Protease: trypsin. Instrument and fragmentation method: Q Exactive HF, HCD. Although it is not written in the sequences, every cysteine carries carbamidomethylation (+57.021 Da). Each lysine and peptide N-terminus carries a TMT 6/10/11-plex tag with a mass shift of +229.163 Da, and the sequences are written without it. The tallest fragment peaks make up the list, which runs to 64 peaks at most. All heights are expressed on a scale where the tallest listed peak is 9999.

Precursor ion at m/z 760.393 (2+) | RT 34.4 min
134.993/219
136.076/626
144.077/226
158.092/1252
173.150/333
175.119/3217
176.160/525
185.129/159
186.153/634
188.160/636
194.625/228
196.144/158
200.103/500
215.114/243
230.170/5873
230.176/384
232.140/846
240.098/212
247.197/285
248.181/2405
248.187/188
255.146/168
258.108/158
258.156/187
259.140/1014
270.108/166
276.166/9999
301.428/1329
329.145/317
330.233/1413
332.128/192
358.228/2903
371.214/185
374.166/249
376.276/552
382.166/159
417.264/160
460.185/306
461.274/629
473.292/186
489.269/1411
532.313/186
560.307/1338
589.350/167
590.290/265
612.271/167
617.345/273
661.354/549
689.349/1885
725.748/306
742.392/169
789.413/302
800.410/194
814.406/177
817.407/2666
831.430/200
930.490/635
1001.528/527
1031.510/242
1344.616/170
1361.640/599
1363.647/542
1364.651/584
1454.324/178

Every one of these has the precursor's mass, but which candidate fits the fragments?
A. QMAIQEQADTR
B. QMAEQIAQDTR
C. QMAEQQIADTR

B, sequence QMAEQIAQDTR.

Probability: 0.99
Annotation:
ion	m/z
y1-NH3	158.092
y1	175.119
int. IA	185.129
int. AQ	200.103
whole tag	230.170
int. EQ-H2O	240.098
int. EQ	258.108
y2-H2O	258.156
y2-NH3	259.140
y2	276.166
int. AEQ	329.145
a1	330.233
int. MAE	332.128
b1	358.228
y3-NH3	374.166
int. MAEQ	460.185
a2	461.274
b2	489.269
a3	532.313
b3	560.307
y5	590.290
a4	661.354
b4	689.349
a5	789.413
y7-NH3	814.406
b5	817.407
y7	831.430
b6	930.490
b7	1001.528
y9	1031.510